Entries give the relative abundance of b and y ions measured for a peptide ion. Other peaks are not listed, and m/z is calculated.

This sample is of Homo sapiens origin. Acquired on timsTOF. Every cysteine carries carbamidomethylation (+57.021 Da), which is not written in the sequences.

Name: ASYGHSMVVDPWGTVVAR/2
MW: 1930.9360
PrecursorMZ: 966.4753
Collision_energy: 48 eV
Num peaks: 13
345.224 73 y3
444.293 34 y4
516.220 100 b5
545.341 43 y5
603.252 39 b6
734.293 78 b7
833.361 24 b8
885.494 48 y8
932.429 38 b9
1000.521 44 y9
1047.456 52 b10
1099.589 70 y10
1198.658 15 y11

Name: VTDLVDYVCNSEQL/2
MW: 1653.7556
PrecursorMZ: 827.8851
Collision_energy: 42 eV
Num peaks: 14
316.150 60 b3
389.203 43 y3
429.234 56 b4
476.235 59 y4
528.303 80 b5
590.278 56 y5
643.330 85 b6
750.309 80 y6
806.393 100 b7
849.377 83 y7
905.461 39 b8
1012.440 45 y8
1065.492 63 b9
1127.467 23 y9

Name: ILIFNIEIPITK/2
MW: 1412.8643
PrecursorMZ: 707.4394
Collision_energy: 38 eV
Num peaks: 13
248.160 28 y2
340.259 88 b3
458.297 100 y4
487.328 22 b4
571.381 23 y5
601.371 39 b5
700.424 35 y6
714.455 17 b6
813.508 40 y7
843.497 11 b7
927.551 33 y8
1074.619 21 y9
1187.703 31 y10

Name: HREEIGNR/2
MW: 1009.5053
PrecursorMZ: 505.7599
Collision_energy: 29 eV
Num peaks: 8
346.183 71 y3
459.267 100 y4
552.253 54 b4
588.310 58 y5
665.337 60 b5
717.353 72 y6
722.358 21 b6
836.401 60 b7

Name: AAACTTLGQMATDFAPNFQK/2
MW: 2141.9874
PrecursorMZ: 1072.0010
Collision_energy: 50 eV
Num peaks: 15
374.149 89 b4
422.240 53 y3
576.245 100 b6
633.336 92 y5
689.329 39 b7
704.373 84 y6
851.441 62 y7
874.409 85 b9
1005.449 32 b10
1067.516 32 y9
1138.553 71 y10
1269.593 96 y11
1454.673 63 y13
1510.667 25 b15
1668.805 73 y15

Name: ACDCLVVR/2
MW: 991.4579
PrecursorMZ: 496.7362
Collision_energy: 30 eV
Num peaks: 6
274.187 42 y2
373.256 45 y3
486.340 36 y4
646.370 44 y5
761.397 100 y6
921.428 10 y7

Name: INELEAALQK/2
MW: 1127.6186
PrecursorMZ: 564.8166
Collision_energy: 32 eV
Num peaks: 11
228.134 79 b2
388.255 54 y3
459.293 95 y4
530.330 39 y5
659.372 68 y6
670.341 44 b6
741.378 54 b7
772.456 9 y7
901.499 42 y8
982.520 50 b9
1015.542 100 y9

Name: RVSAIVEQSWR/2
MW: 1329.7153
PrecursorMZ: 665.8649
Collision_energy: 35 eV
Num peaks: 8
414.246 60 b4
527.330 50 b5
576.289 52 y4
626.398 41 b6
705.331 100 y5
755.441 51 b7
917.484 34 y7
970.532 30 b9

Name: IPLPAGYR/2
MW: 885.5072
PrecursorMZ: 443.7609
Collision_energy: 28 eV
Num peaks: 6
395.204 85 y3
466.241 42 y4
563.294 100 y5
676.378 83 y6
712.403 86 b7
773.430 13 y7

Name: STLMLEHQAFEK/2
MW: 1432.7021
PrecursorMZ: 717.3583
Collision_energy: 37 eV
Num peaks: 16
276.155 44 y2
302.171 75 b3
423.224 32 y3
433.212 59 b4
494.261 91 y4
546.296 77 b5
622.320 100 y5
759.378 58 y6
812.397 22 b7
888.421 35 y7
940.456 67 b8
1001.505 63 y8
1011.493 48 b9
1132.546 45 y9
1158.561 59 b10
1245.630 47 y10

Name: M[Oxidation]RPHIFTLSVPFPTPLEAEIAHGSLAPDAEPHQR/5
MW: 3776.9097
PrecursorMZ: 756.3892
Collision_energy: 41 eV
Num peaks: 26
326.173 75 b5^2+
399.708 53 b6^2+
450.231 100 b7^2+
475.228 43 y8^2+
510.746 57 y9^2+
537.289 31 y4
538.255 83 b4
550.289 38 b9^2+
648.350 47 b11^2+
651.340 43 b5
666.332 53 y5
707.845 48 y13^2+
737.369 43 y6
798.408 39 b6
799.905 71 y15^2+
852.396 56 y7
899.945 81 y17^2+
949.449 42 y8
1020.486 35 y9
1021.008 49 y19^2+
1069.535 21 y20^2+
1099.572 46 b9
1133.570 23 y10
1168.585 32 y22^2+
1220.602 53 y11
1277.623 75 y12